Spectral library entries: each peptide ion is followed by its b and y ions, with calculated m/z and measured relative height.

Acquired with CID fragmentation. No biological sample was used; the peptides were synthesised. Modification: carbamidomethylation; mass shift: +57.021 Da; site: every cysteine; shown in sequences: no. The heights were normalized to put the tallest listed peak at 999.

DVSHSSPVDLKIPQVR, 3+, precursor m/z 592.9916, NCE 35
{175.119, 14} <y1>,
{201.627, 12} <y3^2>,
{215.103, 18} <b2>,
{250.153, 27} <y4^2>,
{263.616, 2} <b5^2>,
{274.187, 14} <y2>,
{302.135, 12} <b3>,
{306.695, 36} <y5^2>,
{307.132, 9} <b6^2>,
{370.742, 39} <y6^2>,
{402.246, 20} <y3>,
{405.193, 18} <b8^2>,
{427.285, 371} <y7^2>,
{439.194, 61} <b4>,
{462.707, 30} <b9^2>,
{484.798, 68} <y8^2>,
{499.299, 999} <y4>,
{519.249, 39} <b10^2>,
{526.226, 59} <b5>,
{534.332, 25} <y9^2>,
{582.859, 102} <y10^2>,
{612.383, 494} <y5>,
{613.258, 261} <b6>,
{626.375, 128} <y11^2>,
{639.838, 355} <b12^2>,
{669.891, 168} <y12^2>,
{688.364, 30} <b13^2>,
{710.310, 74} <b7>,
{738.420, 173} <y13^2>,
{740.478, 98} <y6>,
{752.394, 16} <b14^2>,
{781.936, 260} <y14^2>,
{801.928, 18} <b15^2>,
{809.379, 80} <b8>,
{831.470, 7} <y15^2>,
{853.562, 54} <y7>,
{924.406, 414} <b9>,
{968.589, 18} <y8>,
{1037.490, 219} <b10>,
{1067.657, 1} <y9>,
{1164.710, 5} <y10>,
{1165.585, 45} <b11>,
{1278.669, 2} <b12>,
{1338.774, 1} <y12>

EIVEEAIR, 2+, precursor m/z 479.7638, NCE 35
{175.119, 281} <y1>,
{243.134, 851} <b2>,
{288.203, 567} <y2>,
{309.166, 37} <y5^2>,
{342.202, 61} <b3>,
{358.701, 766} <y6^2>,
{359.240, 839} <y3>,
{415.243, 48} <y7^2>,
{471.245, 603} <b4>,
{488.283, 645} <y4>,
{600.288, 55} <b5>,
{617.325, 999} <y5>,
{671.325, 68} <b6>,
{716.394, 715} <y6>,
{784.409, 84} <b7>,
{829.478, 18} <y7>

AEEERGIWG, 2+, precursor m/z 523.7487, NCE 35
{201.087, 51} <b2>,
{262.119, 332} <y2>,
{330.130, 17} <b3>,
{359.188, 1} <y6^2>,
{375.203, 7} <y3>,
{393.193, 5} <b7^2>,
{423.709, 46} <y7^2>,
{432.224, 13} <y4>,
{459.172, 13} <b4>,
{486.233, 999} <b8^2>,
{488.230, 19} <y8^2>,
{588.325, 21} <y5>,
{615.273, 45} <b5>,
{672.295, 11} <b6>,
{717.368, 44} <y6>,
{785.379, 852} <b7>,
{846.410, 172} <y7>,
{971.458, 2} <b8>,
{975.453, 1} <y8>

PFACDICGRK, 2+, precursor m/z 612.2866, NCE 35
{245.128, 353} <b2>,
{303.214, 39} <y2>,
{316.166, 254} <b3>,
{317.179, 33} <y5^2>,
{360.235, 126} <y3>,
{454.707, 108} <y7^2>,
{476.196, 126} <b4>,
{490.226, 586} <y8^2>,
{520.266, 389} <y4>,
{539.234, 278} <b9^2>,
{563.760, 801} <y9^2>,
{591.223, 748} <b5>,
{633.350, 805} <y5>,
{704.307, 68} <b6>,
{748.377, 363} <y6>,
{864.338, 42} <b7>,
{908.408, 621} <y7>,
{921.359, 12} <b8>,
{979.445, 999} <y8>,
{1077.460, 76} <b9>,
{1126.513, 126} <y9>

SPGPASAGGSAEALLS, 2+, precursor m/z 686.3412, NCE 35
{219.134, 121} <y2>,
{242.114, 19} <b3>,
{332.218, 36} <y3>,
{339.166, 21} <b4>,
{403.255, 67} <y4>,
{410.203, 149} <b5>,
{497.235, 73} <b6>,
{532.298, 75} <y5>,
{568.273, 283} <b7>,
{603.335, 63} <y6>,
{625.294, 323} <b8>,
{690.367, 12} <y7>,
{747.388, 53} <y8>,
{769.348, 59} <b10>,
{804.410, 142} <y9>,
{840.385, 85} <b11>,
{875.447, 65} <y10>,
{962.479, 184} <y11>,
{969.427, 186} <b12>,
{1033.516, 13} <y12>,
{1040.464, 528} <b13>,
{1130.569, 20} <y13>,
{1153.548, 999} <b14>,
{1187.590, 5} <y14>,
{1266.632, 3} <b15>,
{1284.643, 3} <y15>

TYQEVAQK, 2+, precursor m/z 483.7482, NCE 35
{147.113, 20} <y1>,
{223.142, 3} <y4^2>,
{265.118, 338} <b2>,
{275.171, 30} <y2>,
{346.208, 116} <y3>,
{351.693, 88} <y6^2>,
{393.177, 41} <b3>,
{433.224, 53} <y7^2>,
{445.277, 60} <y4>,
{522.219, 42} <b4>,
{574.320, 199} <y5>,
{621.288, 44} <b5>,
{692.325, 43} <b6>,
{702.378, 999} <y6>,
{820.384, 71} <b7>,
{865.441, 8} <y7>

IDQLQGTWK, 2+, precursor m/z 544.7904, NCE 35
{229.118, 252} <b2>,
{246.134, 58} <y4^2>,
{310.164, 17} <y5^2>,
{333.192, 231} <y2>,
{357.177, 466} <b3>,
{430.735, 369} <y7^2>,
{434.240, 119} <y3>,
{470.261, 313} <b4>,
{491.261, 999} <y4>,
{598.320, 321} <b5>,
{619.320, 807} <y5>,
{655.341, 46} <b6>,
{732.404, 700} <y6>,
{756.389, 68} <b7>,
{860.462, 639} <y7>,
{942.468, 85} <b8>,
{975.489, 320} <y8>

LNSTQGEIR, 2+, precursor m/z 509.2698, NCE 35
{175.119, 63} <y1>,
{228.134, 342} <b2>,
{288.203, 224} <y2>,
{301.666, 6} <y5^2>,
{315.166, 88} <b3>,
{352.190, 6} <y6^2>,
{395.706, 38} <y7^2>,
{416.214, 28} <b4>,
{417.246, 50} <y3>,
{452.728, 99} <y8^2>,
{474.267, 436} <y4>,
{544.273, 81} <b5>,
{601.294, 11} <b6>,
{602.326, 322} <y5>,
{703.373, 255} <y6>,
{730.337, 58} <b7>,
{790.405, 999} <y7>,
{843.421, 44} <b8>,
{904.448, 76} <y8>

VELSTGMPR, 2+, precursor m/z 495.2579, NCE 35
{175.119, 112} <y1>,
{229.118, 644} <b2>,
{272.172, 393} <y2>,
{281.144, 9} <y5^2>,
{324.660, 13} <y6^2>,
{342.202, 296} <b3>,
{381.202, 91} <y7^2>,
{403.212, 126} <y3>,
{429.234, 135} <b4>,
{445.724, 45} <y8^2>,
{460.234, 446} <y4>,
{530.282, 106} <b5>,
{561.281, 255} <y5>,
{587.304, 56} <b6>,
{648.313, 495} <y6>,
{718.344, 199} <b7>,
{761.397, 999} <y7>,
{815.397, 125} <b8>,
{890.440, 32} <y8>

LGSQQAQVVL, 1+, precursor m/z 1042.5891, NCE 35
{330.239, 1} <y3>,
{386.203, 10} <b4>,
{458.297, 5} <y4>,
{514.262, 49} <b5>,
{529.334, 4} <y5>,
{585.299, 57} <b6>,
{657.393, 18} <y6>,
{713.358, 140} <b7>,
{785.452, 10} <y7>,
{812.426, 735} <b8>,
{872.484, 8} <y8>,
{911.495, 999} <b9>,
{929.505, 10} <y9>

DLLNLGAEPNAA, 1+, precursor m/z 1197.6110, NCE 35
{342.202, 2} <b3>,
{372.188, 73} <y4>,
{456.245, 15} <b4>,
{501.230, 48} <y5>,
{569.329, 47} <b5>,
{572.267, 17} <y6>,
{626.351, 20} <b6>,
{629.289, 110} <y7>,
{697.388, 77} <b7>,
{742.373, 130} <y8>,
{826.430, 999} <b8>,
{856.416, 155} <y9>,
{923.483, 21} <b9>,
{969.500, 98} <y10>,
{1037.526, 109} <b10>,
{1082.584, 55} <y11>,
{1108.563, 607} <b11>

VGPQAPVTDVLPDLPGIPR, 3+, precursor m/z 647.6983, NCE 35
{193.132, 3} <y3^2>,
{254.150, 15} <b3>,
{270.169, 75} <y5^2>,
{272.172, 83} <y2>,
{382.208, 26} <b4>,
{384.224, 32} <y7^2>,
{385.256, 51} <y3>,
{432.751, 750} <y8^2>,
{442.277, 79} <y4>,
{453.246, 73} <b5>,
{489.293, 132} <y9^2>,
{539.330, 999} <y5>,
{550.298, 46} <b6>,
{596.340, 112} <y11^2>,
{652.414, 54} <y6>,
{696.398, 56} <y13^2>,
{744.925, 105} <y14^2>,
{750.414, 154} <b8>,
{767.441, 68} <y7>,
{780.443, 79} <y15^2>,
{844.473, 76} <y16^2>,
{864.494, 916} <y8>,
{865.441, 659} <b9>,
{921.510, 82} <y18^2>,
{964.510, 366} <b10>,
{977.578, 43} <y9>,
{1076.646, 6} <y10>,
{1077.594, 361} <b11>,
{1191.673, 3} <y11>,
{1289.674, 20} <b13>,
{1391.789, 1} <y13>,
{1402.758, 25} <b14>

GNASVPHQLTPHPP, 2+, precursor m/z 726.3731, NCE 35
{213.123, 71} <y2>,
{243.109, 9} <b3>,
{330.141, 7} <b4>,
{332.164, 18} <b7^2>,
{350.182, 51} <y3>,
{395.216, 11} <y7^2>,
{396.193, 1} <b8^2>,
{429.209, 47} <b5>,
{447.235, 86} <y4>,
{452.735, 1} <b9^2>,
{463.746, 25} <y8^2>,
{503.259, 35} <b10^2>,
{512.272, 235} <y9^2>,
{526.262, 10} <b6>,
{548.283, 140} <y5>,
{561.806, 53} <y10^2>,
{605.322, 53} <y11^2>,
{620.315, 98} <b12^2>,
{640.841, 59} <y12^2>,
{661.367, 51} <y6>,
{663.321, 46} <b7>,
{668.841, 75} <b13^2>,
{697.862, 12} <y13^2>,
{789.425, 38} <y7>,
{791.379, 50} <b8>,
{904.464, 201} <b9>,
{926.484, 26} <y8>,
{1005.511, 171} <b10>,
{1023.537, 999} <y9>,
{1102.564, 6} <b11>,
{1122.605, 23} <y10>,
{1209.637, 11} <y11>,
{1239.623, 377} <b12>,
{1280.675, 1} <y12>

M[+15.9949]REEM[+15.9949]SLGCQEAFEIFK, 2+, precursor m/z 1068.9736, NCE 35
{304.144, 3} <b2>,
{407.265, 487} <y3>,
{433.186, 119} <b3>,
{506.261, 5} <y8^2>,
{536.308, 585} <y4>,
{562.229, 570} <b4>,
{586.276, 30} <y9^2>,
{627.749, 64} <b10^2>,
{671.329, 44} <y11^2>,
{683.376, 847} <y5>,
{709.264, 377} <b5>,
{727.789, 399} <b12^2>,
{754.413, 954} <y6>,
{788.363, 178} <y13^2>,
{796.296, 238} <b6>,
{852.884, 300} <y14^2>,
{883.456, 432} <y7>,
{909.380, 999} <b7>,
{917.405, 198} <y15^2>,
{922.387, 621} <b15^2>,
{966.402, 512} <b8>,
{995.456, 387} <y16^2>,
{1011.515, 309} <y8>,
{1126.433, 360} <b9>,
{1171.545, 255} <y9>,
{1228.567, 699} <y10>,
{1254.491, 297} <b10>,
{1341.651, 231} <y11>,
{1383.534, 458} <b11>,
{1428.683, 269} <y12>,
{1454.571, 401} <b12>,
{1575.718, 255} <y13>,
{1601.639, 240} <b13>,
{1704.761, 145} <y14>,
{1730.682, 254} <b14>,
{1833.803, 10} <y15>,
{1843.766, 224} <b15>,
{1990.834, 37} <b16>